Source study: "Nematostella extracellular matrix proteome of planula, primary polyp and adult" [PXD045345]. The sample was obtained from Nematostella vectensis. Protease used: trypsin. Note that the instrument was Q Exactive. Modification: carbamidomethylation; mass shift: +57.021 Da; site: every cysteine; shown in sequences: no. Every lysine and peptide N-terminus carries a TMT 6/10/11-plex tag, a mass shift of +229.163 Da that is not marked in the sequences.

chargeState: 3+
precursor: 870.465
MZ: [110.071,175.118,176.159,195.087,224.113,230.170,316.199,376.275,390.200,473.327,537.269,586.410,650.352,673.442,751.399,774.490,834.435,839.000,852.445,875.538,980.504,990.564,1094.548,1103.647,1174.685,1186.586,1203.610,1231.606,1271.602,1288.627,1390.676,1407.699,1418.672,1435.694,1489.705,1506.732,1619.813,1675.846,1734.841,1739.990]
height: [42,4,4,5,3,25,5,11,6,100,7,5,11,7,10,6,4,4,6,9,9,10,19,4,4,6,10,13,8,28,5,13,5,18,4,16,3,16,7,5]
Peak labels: 376.275 -> y1; 473.327 -> y2; 586.410 -> y3; 673.442 -> y4; 774.490 -> y5; 875.538 -> y6; 990.564 -> y7; 1103.647 -> y8; 1174.685 -> y9; 390.200 -> b1; 537.269 -> b2; 650.352 -> b3; 751.399 -> b4; 852.445 -> b5; 980.504 -> b6; 1094.548 -> b7; 1231.606 -> b8; 1288.627 -> b9; 1435.694 -> b10; 1506.732 -> b11; 1619.813 -> b12; 1734.841 -> b13; 834.435 -> b5-H2O; 1271.602 -> b9-NH3; 1418.672 -> b10-NH3; 1489.705 -> b11-NH3; 1203.610 -> a8; 1407.699 -> a10; 195.087 -> internal-HG; 110.071 -> imm. H; 230.170 -> tag ion
Leading candidate: CFITTQNHGFAIDTTSIPK, 0.99
Modified residues: only the fixed ones
Calculated mass: 2608.3725 Da
Share of listed intensity explained: 89%
Bond coverage: 18 of 18
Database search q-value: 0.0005
Protein: Multifunctional protein CAD (NEMVEDRAFT_v1g189113, A7SF31)
Location: 292-310
Order taken from the database: none